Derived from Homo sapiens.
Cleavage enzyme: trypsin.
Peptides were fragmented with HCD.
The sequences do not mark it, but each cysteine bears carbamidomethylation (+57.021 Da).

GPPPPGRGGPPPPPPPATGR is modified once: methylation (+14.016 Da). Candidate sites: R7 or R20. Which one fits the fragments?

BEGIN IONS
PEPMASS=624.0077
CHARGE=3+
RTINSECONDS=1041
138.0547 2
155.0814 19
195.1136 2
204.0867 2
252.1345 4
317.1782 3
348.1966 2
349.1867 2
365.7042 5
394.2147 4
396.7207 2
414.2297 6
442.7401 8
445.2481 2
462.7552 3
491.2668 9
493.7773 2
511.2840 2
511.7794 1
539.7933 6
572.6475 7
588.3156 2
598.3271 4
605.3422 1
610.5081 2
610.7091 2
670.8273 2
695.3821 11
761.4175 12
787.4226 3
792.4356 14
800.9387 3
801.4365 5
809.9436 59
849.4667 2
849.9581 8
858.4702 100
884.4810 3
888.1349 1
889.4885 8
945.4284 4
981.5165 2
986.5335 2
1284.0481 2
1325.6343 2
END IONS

What is seen for b11 2+ at 491.2668, y7 at 695.3821 and y8 at 792.4356 fits R7 and does not fit R20. The answer is R7, corresponding to GPPPPGR(+14.02)GGPPPPPPPATGR.

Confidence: confident, 99%
Interpreted peaks:
b2 155.0814
int PP 195.1136
b3 252.1345
y7 2+ 348.1966
b4 349.1867
b8 2+ 365.7042
b9 2+ 394.2147
y8 2+ 396.7207
b10 2+ 442.7401
y9 2+ 445.2481
b11 2+ 491.2668
y10 2+ 493.7773
b12 2+ 539.7933
y18 3+ 572.6475
b13 2+ 588.3156
y6 598.3271
y7 695.3821
y16 2+ 761.4175
b9 787.4226
y8 792.4356
y17-H2O 2+ 800.9387
y17-NH3 2+ 801.4365
y17 2+ 809.9436
y18-H2O 2+ 849.4667
y18-NH3 2+ 849.9581
y18 2+ 858.4702
b10 884.4810
y9 889.4885
b11 981.5165
y10 986.5335